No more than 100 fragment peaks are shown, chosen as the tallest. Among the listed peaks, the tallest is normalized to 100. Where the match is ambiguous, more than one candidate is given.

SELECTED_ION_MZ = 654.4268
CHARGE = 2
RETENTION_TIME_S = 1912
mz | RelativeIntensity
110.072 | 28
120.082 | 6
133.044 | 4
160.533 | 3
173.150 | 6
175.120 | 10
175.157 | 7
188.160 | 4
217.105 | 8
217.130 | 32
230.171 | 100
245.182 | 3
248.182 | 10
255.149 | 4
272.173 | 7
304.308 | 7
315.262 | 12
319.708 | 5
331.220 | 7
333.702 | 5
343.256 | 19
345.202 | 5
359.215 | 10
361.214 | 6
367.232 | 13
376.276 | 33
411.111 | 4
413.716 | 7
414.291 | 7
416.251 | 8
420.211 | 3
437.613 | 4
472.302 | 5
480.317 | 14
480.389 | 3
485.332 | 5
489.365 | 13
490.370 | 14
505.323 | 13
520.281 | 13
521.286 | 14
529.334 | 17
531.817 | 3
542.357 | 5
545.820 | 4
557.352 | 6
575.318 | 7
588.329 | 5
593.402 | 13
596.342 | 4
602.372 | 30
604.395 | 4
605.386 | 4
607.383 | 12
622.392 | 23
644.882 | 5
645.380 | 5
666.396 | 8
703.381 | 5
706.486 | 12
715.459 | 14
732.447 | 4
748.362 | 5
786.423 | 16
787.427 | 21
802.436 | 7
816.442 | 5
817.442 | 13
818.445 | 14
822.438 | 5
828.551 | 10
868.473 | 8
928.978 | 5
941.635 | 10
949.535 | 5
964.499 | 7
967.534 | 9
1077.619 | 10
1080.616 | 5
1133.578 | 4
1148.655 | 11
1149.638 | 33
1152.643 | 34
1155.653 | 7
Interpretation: (+229.16)-HLILPEK(+229.16)
Assignment confidence: 99%
Mods: a TMT 6/10/11-plex tag on the N-terminus and a TMT 6/10/11-plex tag on K7 | Calculated mass: 1306.8379 Da | Error: +0.9 ppm | Bond coverage: 6 of 6 | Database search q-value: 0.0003 | Protein match: U5 small nuclear ribonucleoprotein 200 kDa helicase (Snrnp200, F1LNJ2) | Protein's organism: Rattus norvegicus | Order not shown by the fragments: none
Fragment matches: H immonium 110.07, cleaved tag 230.17, b(1) 367.23, y(1) 376.28, b(2) 480.32, y(2) 505.32, b(3) 593.40, y(3) 602.37, b(4) 706.49, y(4) 715.46, y(5) 828.55, y(6) 941.64

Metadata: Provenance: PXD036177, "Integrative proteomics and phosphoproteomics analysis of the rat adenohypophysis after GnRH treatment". The material is from Rattus norvegicus. The sample: material: adenohypophysis; multiplexed conditions: negative control and GnRH (gonadorelin) treated. The digest was prepared with trypsin. Run on Q Exactive HF, fragmented with HCD.